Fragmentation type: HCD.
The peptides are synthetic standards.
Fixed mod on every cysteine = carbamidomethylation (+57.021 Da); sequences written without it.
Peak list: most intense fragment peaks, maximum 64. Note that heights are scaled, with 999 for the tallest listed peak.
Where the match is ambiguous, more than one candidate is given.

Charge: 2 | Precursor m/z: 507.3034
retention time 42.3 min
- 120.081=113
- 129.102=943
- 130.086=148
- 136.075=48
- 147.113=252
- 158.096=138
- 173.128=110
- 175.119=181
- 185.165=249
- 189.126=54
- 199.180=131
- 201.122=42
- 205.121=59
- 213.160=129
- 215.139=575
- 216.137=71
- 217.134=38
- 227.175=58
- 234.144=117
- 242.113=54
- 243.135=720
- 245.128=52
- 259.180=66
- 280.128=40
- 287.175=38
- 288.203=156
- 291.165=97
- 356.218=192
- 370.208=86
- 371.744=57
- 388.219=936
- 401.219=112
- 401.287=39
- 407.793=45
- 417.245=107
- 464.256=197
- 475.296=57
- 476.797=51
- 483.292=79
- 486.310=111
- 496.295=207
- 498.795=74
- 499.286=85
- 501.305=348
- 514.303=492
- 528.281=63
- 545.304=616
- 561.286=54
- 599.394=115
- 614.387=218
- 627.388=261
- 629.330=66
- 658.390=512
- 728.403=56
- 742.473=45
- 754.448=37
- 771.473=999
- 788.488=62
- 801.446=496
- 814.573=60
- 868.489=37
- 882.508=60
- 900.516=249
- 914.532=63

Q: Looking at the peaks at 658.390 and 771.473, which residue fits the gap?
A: Observed difference: 113.083. Matching residue: leucine or isoleucine (L/I). Residue mass: 113.084.

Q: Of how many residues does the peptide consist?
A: Its length is 8 residues.

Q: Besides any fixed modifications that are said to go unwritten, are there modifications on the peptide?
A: Negative.

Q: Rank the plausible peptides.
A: {"LELIQELR": 0.99}

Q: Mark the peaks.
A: 175.119 = y1 | 215.139 = a2 | 243.135 = b2 | 288.203 = y2 | 356.218 = b3 | 417.245 = y3 | 498.795 = precursor-17^2+ | 528.281 = y4-17 | 545.304 = y4 | 658.390 = y5 | 754.448 = y6-17 | 771.473 = y6 | 882.508 = y7-18 | 900.516 = y7

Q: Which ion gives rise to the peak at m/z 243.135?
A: The signal at m/z 243.135 corresponds to b2, namely the first 2 residues (LE), charge 1+.

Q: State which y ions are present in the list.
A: y1, y2, y3, y4, y5, y6 and y7.

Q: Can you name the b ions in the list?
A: b2 and b3.